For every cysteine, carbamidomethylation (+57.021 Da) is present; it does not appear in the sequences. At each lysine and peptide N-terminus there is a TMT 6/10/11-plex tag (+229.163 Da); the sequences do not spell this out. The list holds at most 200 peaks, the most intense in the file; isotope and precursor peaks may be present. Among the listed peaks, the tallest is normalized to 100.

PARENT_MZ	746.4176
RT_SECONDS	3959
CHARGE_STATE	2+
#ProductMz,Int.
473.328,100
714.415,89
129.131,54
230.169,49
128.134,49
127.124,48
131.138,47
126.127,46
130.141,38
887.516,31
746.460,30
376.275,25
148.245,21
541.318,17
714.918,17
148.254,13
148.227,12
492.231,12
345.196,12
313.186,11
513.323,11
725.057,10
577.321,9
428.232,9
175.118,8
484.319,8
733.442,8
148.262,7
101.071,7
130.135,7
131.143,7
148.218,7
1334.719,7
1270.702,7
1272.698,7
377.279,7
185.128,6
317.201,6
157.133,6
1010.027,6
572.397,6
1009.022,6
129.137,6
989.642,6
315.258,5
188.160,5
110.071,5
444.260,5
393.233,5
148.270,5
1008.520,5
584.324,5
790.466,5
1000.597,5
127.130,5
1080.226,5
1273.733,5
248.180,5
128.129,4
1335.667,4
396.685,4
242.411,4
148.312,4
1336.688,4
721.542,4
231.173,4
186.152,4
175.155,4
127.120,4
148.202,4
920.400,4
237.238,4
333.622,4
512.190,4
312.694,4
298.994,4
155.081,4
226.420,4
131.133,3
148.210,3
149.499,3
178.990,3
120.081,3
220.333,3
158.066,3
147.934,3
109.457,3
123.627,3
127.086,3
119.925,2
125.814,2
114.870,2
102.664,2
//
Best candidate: DM[Oxidation]LPGPYPK (secure, 99%)
Molecular formula: C63[13C]8H112N12[15N]2O18S
Theoretical neutral mass: 1490.8209 Da
Precursor mass error: -0.2 ppm
Explained intensity: 67%
Stretches of unproven order: P6-Y7
Interpreted peaks:
mz,ion
126.13,reporter
127.12,reporter
127.12,reporter
127.13,reporter
128.13,reporter
128.13,reporter
129.13,reporter
129.14,reporter
130.14,reporter
130.14,reporter
131.13,reporter
131.14,reporter
131.14,reporter
230.17,whole tag
231.17,whole tag 13C
317.20,a1
345.20,b1
376.28,y1
377.28,y1 13C
428.23,b2-CH4SO
444.26,y6²⁺
473.33,y2
492.23,b2
541.32,b3-CH4SO
577.32,a3
714.42,precursor-CH4SO²⁺
714.92,precursor-CH4SO²⁺ 13C
733.44,y4
790.47,y5
887.52,y6
1000.60,y7

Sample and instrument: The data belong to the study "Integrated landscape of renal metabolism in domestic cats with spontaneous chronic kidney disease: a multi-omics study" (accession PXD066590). The sample was taken from Felis catus. The sample: material: kidney cortex. Digestion was done with trypsin. Mass spectrometer: Orbitrap Fusion Lumos.